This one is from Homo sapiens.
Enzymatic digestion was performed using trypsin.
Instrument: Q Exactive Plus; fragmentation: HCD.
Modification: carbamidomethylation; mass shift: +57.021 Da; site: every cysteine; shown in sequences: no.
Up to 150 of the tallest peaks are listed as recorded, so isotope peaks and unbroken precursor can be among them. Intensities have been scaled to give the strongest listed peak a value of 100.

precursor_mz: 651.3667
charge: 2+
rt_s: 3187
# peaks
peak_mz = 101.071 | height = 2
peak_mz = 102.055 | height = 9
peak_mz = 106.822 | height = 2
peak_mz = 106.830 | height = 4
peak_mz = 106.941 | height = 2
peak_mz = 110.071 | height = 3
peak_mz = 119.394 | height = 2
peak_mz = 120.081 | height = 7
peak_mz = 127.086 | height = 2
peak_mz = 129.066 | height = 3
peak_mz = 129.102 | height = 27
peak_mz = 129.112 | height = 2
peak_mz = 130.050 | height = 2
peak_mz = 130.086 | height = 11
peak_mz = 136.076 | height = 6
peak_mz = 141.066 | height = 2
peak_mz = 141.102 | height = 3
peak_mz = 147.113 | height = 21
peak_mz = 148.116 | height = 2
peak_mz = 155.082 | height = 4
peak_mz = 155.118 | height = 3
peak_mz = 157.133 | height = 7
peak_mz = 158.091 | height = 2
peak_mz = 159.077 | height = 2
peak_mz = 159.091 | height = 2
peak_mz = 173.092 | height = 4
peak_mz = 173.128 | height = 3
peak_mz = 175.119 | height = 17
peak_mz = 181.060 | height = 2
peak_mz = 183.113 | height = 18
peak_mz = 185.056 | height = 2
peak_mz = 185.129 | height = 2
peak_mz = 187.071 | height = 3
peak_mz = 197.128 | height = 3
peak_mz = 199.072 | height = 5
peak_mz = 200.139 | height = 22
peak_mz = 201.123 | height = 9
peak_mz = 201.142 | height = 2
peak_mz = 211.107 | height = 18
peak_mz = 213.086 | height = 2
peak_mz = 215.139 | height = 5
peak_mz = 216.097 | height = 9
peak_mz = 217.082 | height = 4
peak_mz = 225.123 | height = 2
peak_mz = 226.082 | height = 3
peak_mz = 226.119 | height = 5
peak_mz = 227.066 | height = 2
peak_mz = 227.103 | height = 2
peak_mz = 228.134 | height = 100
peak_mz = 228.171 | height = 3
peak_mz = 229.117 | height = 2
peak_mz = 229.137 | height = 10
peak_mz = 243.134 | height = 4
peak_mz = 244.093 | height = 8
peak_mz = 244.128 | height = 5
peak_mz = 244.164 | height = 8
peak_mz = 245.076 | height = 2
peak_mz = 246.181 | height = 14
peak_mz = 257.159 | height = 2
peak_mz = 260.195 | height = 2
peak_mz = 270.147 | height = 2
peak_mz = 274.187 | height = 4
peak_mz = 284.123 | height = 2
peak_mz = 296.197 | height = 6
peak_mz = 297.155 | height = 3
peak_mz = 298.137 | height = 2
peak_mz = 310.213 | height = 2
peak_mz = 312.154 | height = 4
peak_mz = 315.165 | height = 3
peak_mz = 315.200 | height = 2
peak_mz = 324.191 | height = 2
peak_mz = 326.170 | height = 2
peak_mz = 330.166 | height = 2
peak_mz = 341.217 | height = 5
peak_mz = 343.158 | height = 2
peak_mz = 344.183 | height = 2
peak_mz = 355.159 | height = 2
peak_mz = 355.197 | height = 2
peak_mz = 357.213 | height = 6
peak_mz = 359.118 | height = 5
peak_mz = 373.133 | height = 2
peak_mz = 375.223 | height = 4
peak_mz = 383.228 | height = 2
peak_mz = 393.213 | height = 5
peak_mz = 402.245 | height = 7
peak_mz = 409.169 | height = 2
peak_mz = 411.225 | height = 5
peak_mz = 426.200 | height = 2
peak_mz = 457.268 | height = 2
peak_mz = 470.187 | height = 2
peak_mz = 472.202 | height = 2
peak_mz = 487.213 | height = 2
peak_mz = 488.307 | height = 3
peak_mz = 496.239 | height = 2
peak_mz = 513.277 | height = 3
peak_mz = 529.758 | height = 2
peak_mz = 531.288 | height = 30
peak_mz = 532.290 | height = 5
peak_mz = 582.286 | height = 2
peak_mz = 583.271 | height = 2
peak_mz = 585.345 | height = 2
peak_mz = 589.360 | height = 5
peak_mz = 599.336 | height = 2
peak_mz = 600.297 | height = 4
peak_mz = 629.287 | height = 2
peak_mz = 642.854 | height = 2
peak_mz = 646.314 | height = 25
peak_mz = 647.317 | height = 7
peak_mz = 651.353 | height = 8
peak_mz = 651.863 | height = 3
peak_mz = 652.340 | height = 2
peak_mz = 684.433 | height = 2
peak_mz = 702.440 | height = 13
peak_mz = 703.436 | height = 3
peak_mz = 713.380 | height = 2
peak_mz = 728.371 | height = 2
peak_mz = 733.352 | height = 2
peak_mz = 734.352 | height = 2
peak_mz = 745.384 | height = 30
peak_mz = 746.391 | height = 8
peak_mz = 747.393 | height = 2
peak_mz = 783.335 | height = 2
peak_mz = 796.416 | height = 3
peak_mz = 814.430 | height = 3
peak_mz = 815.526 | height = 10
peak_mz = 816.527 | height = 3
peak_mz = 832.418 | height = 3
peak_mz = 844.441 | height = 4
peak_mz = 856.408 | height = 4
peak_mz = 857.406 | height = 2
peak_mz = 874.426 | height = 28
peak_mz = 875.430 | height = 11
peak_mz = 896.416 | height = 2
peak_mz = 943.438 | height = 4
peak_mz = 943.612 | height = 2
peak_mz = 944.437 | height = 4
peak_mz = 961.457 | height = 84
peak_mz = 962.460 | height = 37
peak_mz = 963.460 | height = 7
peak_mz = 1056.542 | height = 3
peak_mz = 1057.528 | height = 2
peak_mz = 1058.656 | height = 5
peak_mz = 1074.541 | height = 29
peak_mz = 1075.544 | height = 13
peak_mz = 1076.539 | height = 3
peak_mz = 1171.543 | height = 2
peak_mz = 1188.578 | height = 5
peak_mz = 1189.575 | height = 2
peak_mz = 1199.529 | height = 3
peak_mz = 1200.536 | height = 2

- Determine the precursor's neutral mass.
  By the relation M = (m/z − 1.00728) × 2, M is 1300.719 Da.

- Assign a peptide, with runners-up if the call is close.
  NEDKILTIEVK (prob. 0.99)

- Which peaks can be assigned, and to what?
  - 147.113: y1
- 246.181: y2
- 375.223: y3
- 488.307: y4
- 589.360: y5
- 702.440: y6
- 815.526: y7
- 943.612: y8
- 244.093: b2
- 359.118: b3
- 487.213: b4
- 600.297: b5
- 713.380: b6
- 814.430: b7
- 129.102: y1-H2O
- 130.086: y1-NH3
- 228.171: y2-H2O
- 357.213: y3-H2O
- 684.433: y6-H2O
- 585.345: y10-H2O(2+)
- 226.082: b2-H2O
- 227.066: b2-NH3
- 470.187: b4-NH3
- 582.286: b5-H2O
- 583.271: b5-NH3
- 796.416: b7-H2O
- 216.097: a2
- 642.854: p-NH3(2+)
- 102.055: imm. E
- 148.116: y1+i
- 816.527: y7+i
Looks chimeric with: LNISEVDEQVR/2 at m/z 651.34, with y1 175.119, b2 228.134, y2 274.187, b3 341.217, y3 402.245, y4 531.288, y5 646.314, y6 745.384, y7 874.426, y8 961.457, y9 1074.541, y10 1188.578